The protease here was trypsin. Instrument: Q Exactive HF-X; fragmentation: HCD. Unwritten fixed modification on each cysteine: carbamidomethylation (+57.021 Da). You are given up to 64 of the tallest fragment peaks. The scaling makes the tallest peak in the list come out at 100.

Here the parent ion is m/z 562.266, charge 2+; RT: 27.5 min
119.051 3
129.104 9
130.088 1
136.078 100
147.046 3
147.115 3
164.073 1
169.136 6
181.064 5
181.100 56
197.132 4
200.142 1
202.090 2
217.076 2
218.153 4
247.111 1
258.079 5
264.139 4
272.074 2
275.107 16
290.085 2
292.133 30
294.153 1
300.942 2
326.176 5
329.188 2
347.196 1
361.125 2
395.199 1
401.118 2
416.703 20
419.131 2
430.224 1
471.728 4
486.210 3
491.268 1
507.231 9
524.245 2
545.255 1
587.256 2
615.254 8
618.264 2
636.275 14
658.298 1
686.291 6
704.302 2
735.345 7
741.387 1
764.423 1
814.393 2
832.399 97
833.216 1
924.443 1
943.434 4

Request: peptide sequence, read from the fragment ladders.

The precursor is at m/z 562.266, its charge is 2+, and its neutral mass is 1122.517 Da.

Series: y; read from: C-terminus; start: water plus a proton (19.018):
y1 147.115: +128.097 = K
y2 218.153: +71.038 = A
y3 347.196: +129.043 = E
y4 507.231: +160.035 = C(+57.02)
y5 636.275: +129.044 = E
y6 735.345: +99.070 = V
y7 832.399: +97.054 = P
End of the y ladder to MH+: 291.13 = a gap that could be Q + Y

Putting the steps together: (291.13 Da)PVECEAK. This is not a full sequence.

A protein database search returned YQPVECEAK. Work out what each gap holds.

291.13 = YQ (calculated 291.122)
The peptide's calculated mass is 1122.502 Da.

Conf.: 99%
Peak labels: 129.104 y1-H2O+, 130.088 y1-NH3+, 136.078 immonium Y, 147.115 y1+, 169.136 internal-PV-CO, 197.132 internal-PV, 200.142 y2-H2O+, 218.153 y2+, 264.139 a2+, 272.074 internal-EC-H2O, 275.107 b2-NH3+, 290.085 internal-EC, 292.133 b2+, 326.176 internal-PVE, 329.188 y3-H2O+, 347.196 y3+, 361.125 internal-CEA, 401.118 internal-ECE-H2O, 416.703 y7++, 419.131 internal-ECE, 471.728 y8-H2O++, 486.210 internal-PVEC, 507.231 y4+, 615.254 internal-PVECE, 618.264 y5-H2O+, 636.275 y5+, 686.291 internal-PVECEA, 735.345 y6+, 814.393 y7-H2O+, 832.399 y7+, 943.434 y8-NH3+